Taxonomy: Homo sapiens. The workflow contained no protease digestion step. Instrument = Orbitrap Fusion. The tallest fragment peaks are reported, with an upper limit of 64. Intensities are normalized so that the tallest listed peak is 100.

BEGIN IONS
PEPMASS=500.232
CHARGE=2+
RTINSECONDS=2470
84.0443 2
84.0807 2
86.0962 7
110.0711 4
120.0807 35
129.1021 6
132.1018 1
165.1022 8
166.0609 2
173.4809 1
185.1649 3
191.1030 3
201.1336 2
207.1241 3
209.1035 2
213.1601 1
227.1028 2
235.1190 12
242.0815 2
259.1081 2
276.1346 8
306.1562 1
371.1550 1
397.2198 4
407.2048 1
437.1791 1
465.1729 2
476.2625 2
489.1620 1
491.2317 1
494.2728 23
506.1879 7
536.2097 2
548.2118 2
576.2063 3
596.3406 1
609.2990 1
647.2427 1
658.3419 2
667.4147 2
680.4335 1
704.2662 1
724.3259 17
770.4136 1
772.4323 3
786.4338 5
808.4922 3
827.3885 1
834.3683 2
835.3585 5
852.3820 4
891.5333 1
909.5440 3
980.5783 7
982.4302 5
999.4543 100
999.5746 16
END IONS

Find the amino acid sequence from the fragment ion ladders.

Precursor m/z 500.232, charge 2+, neutral mass 998.449 Da.

Reading the y ions from the C-terminus, with water plus a proton (19.018) as the start:
y1 132.1018: +113.0840 = L/I
y ion 397.2198: +265.1180 = possibly H + Q
y ion 494.2728: +97.0530 = P
y ion 609.2990: +115.0262 = D
y ion 724.3259: +115.0269 = D
y ion 852.3820: +128.0561 = Q
From the last y ion to the intact peptide (MH+): 147.07 = F

b ions in order from the N-terminus, measured from a proton (1.007):
b2 276.1346: +275.1273 = possibly F + Q, or K + M(+15.99)
b4 506.1879: +230.0533 = tentatively D + D

The steps fix FQDDP[265.1180 Da]L, where a mass stands for residues that they leave open. Leu and Ile weigh the same, so both are written L.

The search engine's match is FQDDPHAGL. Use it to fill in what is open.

HAG accounts for the 265.1180 gap (calc. 265.117).
Calculated mass 998.446 Da; observed 998.449 Da.

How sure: 99%
Assigned peaks: 132.1018 = y1, 397.2198 = y4, 494.2728 = y5, 609.2990 = y6, 724.3259 = y7, 852.3820 = y8, 276.1346 = b2, 506.1879 = b4, 834.3683 = y8-H2O, 835.3585 = y8-NH3, 259.1081 = b2-NH3, 489.1620 = b4-NH3, 999.4543 = precursor, 306.1562 = int PHA, 465.1729 = int DDPH, 84.0443 = imm. Q-NH3, 86.0962 = imm. L/I, 110.0711 = imm. H, 120.0807 = imm. F